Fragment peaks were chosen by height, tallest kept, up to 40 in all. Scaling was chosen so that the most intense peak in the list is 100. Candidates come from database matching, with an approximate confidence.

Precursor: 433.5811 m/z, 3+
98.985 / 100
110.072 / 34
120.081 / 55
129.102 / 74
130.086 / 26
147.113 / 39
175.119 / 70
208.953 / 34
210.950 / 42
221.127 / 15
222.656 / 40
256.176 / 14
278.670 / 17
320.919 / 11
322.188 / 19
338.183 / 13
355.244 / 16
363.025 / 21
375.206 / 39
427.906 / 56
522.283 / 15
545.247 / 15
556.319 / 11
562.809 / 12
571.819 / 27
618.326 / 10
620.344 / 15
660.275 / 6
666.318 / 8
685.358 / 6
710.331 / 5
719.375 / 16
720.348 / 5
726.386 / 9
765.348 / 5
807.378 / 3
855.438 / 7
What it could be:
  RVVNQEELRR (secure, 99%)
Modifications: none; Formula: C53H95N21O17; Calculated mass: 1297.7215 Da; Mass error: -0.0 ppm; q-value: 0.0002; Residues whose order the peaks leave open: N4-E6, L8-R9
Assignments: y1 at 175.119, y3^2 at 222.656, y8^2 at 522.283, y9^2 at 571.819, b2 at 256.176, b3 at 355.244, b6 at 726.386, b7 at 855.438, b9^2 at 562.809, y4-17 at 556.319, y5-17 at 685.358, b2-17^2 at 120.081, p-17^3 at 427.906

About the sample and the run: Sample: Mus musculus. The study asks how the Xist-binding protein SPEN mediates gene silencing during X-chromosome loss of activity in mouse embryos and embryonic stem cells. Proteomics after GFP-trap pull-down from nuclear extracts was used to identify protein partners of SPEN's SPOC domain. Sample conditions: material: nuclear extract; extract: GFP-trap immunoprecipitate. Proteins were cut into peptides with trypsin. Measured on Q Exactive HF-X (HCD).